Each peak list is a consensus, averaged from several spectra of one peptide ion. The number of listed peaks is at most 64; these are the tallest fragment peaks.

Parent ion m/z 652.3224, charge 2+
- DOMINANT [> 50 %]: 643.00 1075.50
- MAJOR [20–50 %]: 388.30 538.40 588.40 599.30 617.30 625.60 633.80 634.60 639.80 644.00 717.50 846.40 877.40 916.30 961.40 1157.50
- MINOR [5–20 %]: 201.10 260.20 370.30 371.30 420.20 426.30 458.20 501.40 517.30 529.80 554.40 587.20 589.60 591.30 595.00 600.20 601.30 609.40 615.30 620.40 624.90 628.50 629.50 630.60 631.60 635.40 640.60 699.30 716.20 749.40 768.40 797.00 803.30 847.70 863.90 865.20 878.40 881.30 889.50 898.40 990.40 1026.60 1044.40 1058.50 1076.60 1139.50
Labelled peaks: 201.10 -> a2, 260.20 -> y2, 370.30 -> y3-H2O, 388.30 -> y3, 458.20 -> b4, 501.40 -> y4, 538.40 -> y9++, 587.20 -> b5, 588.40 -> y5, 589.60 -> y5 M+1, 595.00 -> y10++, 643.00 -> prec-H2O++, 699.30 -> b6-NH3 or y6-H2O, 716.20 -> b6, 717.50 -> y6, 803.30 -> b7, 846.40 -> y7, 898.40 -> b8-H2O, 916.30 -> b8, 961.40 -> y8, 1044.40 -> b9, 1058.50 -> y9-NH3, 1075.50 -> y9, 1076.60 -> y9 M+1, 1139.50 -> b10-H2O, 1157.50 -> b10
What it could be:
1) DLNDEESLQLK - 99%
PTMs: none
Theoretical neutral mass: 1302.6303 Da
Explained intensity: 50%
Species: Schizosaccharomyces pombe
Order not fixed by the main ion series: none

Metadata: The sample is from Schizosaccharomyces pombe. Ions fragmented via CID. MS2 resolution: low (0.5 m/z tolerance).